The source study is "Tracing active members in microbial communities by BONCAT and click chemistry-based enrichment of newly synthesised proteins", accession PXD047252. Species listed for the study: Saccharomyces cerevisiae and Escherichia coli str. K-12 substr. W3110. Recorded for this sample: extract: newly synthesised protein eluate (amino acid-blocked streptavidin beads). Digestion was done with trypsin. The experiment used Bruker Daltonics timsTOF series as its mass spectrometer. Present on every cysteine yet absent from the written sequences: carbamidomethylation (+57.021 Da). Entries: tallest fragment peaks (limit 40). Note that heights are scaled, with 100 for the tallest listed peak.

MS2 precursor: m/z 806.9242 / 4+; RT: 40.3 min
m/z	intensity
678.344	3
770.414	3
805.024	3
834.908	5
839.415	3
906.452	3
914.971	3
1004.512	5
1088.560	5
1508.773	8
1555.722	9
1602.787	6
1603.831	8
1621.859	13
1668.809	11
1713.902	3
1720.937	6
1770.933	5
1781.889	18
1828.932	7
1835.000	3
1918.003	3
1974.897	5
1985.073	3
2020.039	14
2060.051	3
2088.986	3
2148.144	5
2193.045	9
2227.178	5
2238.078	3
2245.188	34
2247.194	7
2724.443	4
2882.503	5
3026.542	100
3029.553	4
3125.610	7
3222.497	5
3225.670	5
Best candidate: VVSGGTDNHLFLVDLVDKNLTGKEADAALGR
Certainty: highly likely, 90%
Mods: none
Formula: C140H230N40O47
Share of listed intensity explained: 51%
Bonds covered: 8 of 30
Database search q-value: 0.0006
Organism: Escherichia coli
Neutral mass: 3223.668 Da
Order not fixed by the main ion series: S3-G4, G5-T6, D7-L10, F11-L12, V13-D17, K18-L20, T21-R31
Fragment ions: 1088.560 [y11]; 1781.889 [b17]; 1985.073 [y19]; 2227.178 [y21-H2O]; 2245.188 [y21]; 2724.443 [y25]; 2882.503 [y27]; 3026.542 [y29]; 3125.610 [y30]